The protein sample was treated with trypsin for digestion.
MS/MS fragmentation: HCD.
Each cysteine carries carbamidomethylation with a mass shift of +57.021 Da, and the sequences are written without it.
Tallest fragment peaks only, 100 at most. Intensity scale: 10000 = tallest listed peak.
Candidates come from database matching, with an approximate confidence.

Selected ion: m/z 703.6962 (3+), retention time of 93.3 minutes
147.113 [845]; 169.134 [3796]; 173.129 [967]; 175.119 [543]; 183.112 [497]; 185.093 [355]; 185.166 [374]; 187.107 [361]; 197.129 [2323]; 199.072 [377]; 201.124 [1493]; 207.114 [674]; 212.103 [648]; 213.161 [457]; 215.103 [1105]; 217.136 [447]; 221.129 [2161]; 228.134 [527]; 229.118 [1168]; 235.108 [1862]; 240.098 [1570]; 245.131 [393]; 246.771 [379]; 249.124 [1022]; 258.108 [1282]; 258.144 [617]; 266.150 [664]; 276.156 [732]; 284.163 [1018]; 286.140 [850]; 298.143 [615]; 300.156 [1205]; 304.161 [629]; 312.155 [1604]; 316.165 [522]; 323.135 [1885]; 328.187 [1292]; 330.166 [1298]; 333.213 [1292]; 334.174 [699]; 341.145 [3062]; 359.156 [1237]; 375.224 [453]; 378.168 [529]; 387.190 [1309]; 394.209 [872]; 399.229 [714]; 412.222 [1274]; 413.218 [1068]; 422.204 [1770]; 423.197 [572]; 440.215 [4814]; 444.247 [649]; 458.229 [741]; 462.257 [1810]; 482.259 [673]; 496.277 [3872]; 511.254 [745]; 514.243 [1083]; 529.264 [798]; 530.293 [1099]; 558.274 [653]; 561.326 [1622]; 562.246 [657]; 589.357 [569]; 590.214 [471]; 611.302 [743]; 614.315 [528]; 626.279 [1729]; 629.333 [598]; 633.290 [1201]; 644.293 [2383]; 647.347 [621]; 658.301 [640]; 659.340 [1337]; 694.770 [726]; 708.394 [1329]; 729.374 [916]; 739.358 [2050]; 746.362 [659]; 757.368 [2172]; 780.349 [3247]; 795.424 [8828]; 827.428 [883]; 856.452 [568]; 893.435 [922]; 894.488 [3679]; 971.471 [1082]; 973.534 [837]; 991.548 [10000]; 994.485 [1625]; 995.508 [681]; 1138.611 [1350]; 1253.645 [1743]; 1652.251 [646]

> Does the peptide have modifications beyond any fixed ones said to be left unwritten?
No, none to report.

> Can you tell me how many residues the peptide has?
Number of residues: 19.

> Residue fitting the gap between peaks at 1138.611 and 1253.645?
The interval measures 115.034 and matches aspartate (D), residue mass 115.027.

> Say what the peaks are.
147.113 y1, 169.134 int PV-CO, 173.129 int TV-CO, 183.112 int TV-H2O, 185.166 int LV-CO, 187.107 int VS, 197.129 int PV, 201.124 int TV, 207.114 int SF-CO, 213.161 int LV, 215.103 int VD, 229.118 int DL, 235.108 int SF, 240.098 b2-H2O, 245.131 int FP, 258.108 b2, 266.150 int PVS-H2O, 284.163 int PVS, 286.140 int VAD, 300.156 int ADL, 316.165 int VSF-H2O, 328.187 int DLV, 333.213 y3, 334.174 int VSF, 341.145 b3-H2O, 359.156 b3, 387.190 int TVAD, 440.215 b4-H2O, 444.247 y4-H2O, 458.229 b4, 462.257 y4, 496.277 y9++, 511.254 b5-H2O, 529.264 b5, 561.326 y5, 626.279 b6-H2O, 644.293 b6, 659.340 int PVSFVE, 708.394 y6, 729.374 a7, 739.358 b7-H2O, 757.368 b7, 795.424 y7, 856.452 b8, 894.488 y8, 971.471 b9, 973.534 y9-H2O, 991.548 y9, 1138.611 y10, 1253.645 y11

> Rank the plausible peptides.
* EQTVADLVDFPVSFVESVK (99%)

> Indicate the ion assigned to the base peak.
m/z 991.548 corresponds to y9, i.e. the last 9 residues (PVSFVESVK), charge 1+.

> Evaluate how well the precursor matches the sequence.
Using the theoretical m/z of 703.6965, one obtains an error of -0.5 ppm.

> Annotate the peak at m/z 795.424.
The identity of the m/z 795.424 peak is y7: the last 7 residues (SFVESVK), charge 1+.

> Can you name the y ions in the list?
y1, y3, y4, y5, y6, y7, y8, y9, y10 and y11.